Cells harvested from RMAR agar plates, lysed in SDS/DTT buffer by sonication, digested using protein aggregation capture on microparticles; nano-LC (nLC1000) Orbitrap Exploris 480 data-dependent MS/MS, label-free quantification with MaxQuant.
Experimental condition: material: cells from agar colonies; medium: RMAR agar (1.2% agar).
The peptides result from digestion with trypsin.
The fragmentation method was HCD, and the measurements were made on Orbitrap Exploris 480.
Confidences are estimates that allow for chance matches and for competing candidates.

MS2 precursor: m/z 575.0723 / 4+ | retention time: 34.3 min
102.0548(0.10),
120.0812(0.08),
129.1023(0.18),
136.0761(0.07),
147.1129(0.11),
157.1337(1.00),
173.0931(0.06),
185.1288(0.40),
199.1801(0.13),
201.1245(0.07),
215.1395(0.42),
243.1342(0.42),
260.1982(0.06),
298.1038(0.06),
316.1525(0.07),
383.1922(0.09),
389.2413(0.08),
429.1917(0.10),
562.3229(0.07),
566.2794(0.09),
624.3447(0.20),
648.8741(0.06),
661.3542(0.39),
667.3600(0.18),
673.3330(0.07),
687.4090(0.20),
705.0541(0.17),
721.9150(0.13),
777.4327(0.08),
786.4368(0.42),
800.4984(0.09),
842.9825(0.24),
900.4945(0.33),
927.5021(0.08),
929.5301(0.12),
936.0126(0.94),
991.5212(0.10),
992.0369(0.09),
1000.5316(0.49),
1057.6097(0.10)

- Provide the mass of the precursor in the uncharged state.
  With 1.00728 as the proton mass, (m/z − 1.00728) × 4 = 2296.260 Da.

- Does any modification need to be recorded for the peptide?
  No modification to report.

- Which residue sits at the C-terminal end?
  Lysine [K].

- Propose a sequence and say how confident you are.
  ALIEADIEEQKKEIIGQLEK, 99%

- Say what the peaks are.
  imm. E 102.0548 | y1-H2O 129.1023 | y1 147.1129 | a2 157.1337 | b2 185.1288 | int(IE-CO) 215.1395 | int(IE) 243.1342 | y3 389.2413 | y14+++ 562.3229 | y16+++ 624.3447 | y11-NH3++ 648.8741 | y17+++ 667.3600 | y6 687.4090 | y18+++ 705.0541 | y12++ 721.9150 | y13-H2O++ 777.4327 | y13++ 786.4368 | y7 800.4984 | y14++ 842.9825 | y15++ 900.4945 | y16-NH3++ 927.5021 | y8 929.5301 | y16++ 936.0126 | y17-H2O++ 991.5212 | y17++ 1000.5316

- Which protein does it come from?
  Small ribosomal subunit protein bS1 (Celly_0178, F0RGI8, Cellulophaga lytica), residues 217 to 236.

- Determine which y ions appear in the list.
  y1, y3, y6, y7, y8, y12, y13, y14, y15, y16, y17 and y18.

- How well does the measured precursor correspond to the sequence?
  The theoretical value, m/z 575.0704, yields a relative error of +3.3 ppm.

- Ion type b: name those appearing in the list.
  b2.